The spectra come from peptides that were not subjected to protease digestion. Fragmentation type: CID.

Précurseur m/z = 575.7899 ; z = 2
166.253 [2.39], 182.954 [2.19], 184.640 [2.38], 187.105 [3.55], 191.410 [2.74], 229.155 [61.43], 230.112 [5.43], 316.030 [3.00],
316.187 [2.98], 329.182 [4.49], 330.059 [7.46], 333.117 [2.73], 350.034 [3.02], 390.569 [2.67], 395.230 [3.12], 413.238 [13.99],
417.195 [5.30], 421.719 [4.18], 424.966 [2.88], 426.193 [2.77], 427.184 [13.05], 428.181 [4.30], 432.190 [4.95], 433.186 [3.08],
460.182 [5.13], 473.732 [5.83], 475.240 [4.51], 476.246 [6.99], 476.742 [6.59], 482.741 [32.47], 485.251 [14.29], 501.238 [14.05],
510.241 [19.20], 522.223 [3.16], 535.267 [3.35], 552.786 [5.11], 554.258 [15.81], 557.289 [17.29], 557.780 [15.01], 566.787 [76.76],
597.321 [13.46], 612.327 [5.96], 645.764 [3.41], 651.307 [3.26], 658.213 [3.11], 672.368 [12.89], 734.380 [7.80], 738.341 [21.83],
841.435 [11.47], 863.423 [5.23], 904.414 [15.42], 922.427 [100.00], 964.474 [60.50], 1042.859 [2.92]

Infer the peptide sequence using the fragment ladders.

The precursor ion (m/z 575.7899, charge 2+) has a neutral mass of 1149.565 Da.

The y-ion series, read from the C-terminus, with a start of 19.018 (water plus a proton):
y2 229.155: +210.137 = possibly L/I + P (order not shown)
y3 316.187: +87.032 = S
y4 413.238: +97.051 = P
y6 597.321: +184.083 = possibly P + S (order not shown)
y7 734.380: +137.059 = H
y8 863.423: +129.043 = E
y9 964.474: +101.051 = T
Between the last y ion and the whole peptide (MH+): 186.10 = possibly W, or S + V (order not shown)

The b-ion series, read from the N-terminus, with a start of 1.007 (one proton):
b 187.105: +186.098 = possibly W, or S + V (order not shown)
b 417.195: +230.090 = possibly E + T, or M + V (order not shown)
b 554.258: +137.063 = H
b 651.307: +97.049 = P
b 738.341: +87.034 = S
b 922.427: +184.086 = possibly P + S (order not shown)
Between the last b ion and the whole peptide (MH+ - H2O): 210.13 = possibly L/I + P (order not shown)

Together the steps give <186.098>TEHPSPS<210.137>, with each open stretch written as its mass.

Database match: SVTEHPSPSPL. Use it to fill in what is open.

SV accounts for the 186.098 gap (calc. 186.100).
PL accounts for the 210.137 gap (calc. 210.137).
Total: 1149.567 Da calculated, 1149.565 Da from the precursor.

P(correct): 0.99
Annotation:
| m/z | ion |
|---|---|
| 187.105 | b2 |
| 229.155 | y2 |
| 316.187 | y3 |
| 395.230 | y4-H2O |
| 413.238 | y4 |
| 417.195 | b4 |
| 473.732 | y9-H2O(2+) |
| 482.741 | y9(2+) |
| 501.238 | b10-H2O(2+) |
| 510.241 | b10(2+) |
| 554.258 | b5 |
| 566.787 | precursor-H2O(2+) |
| 597.321 | y6 |
| 651.307 | b6 |
| 734.380 | y7 |
| 738.341 | b7 |
| 863.423 | y8 |
| 904.414 | b9-H2O |
| 922.427 | b9 |
| 964.474 | y9 |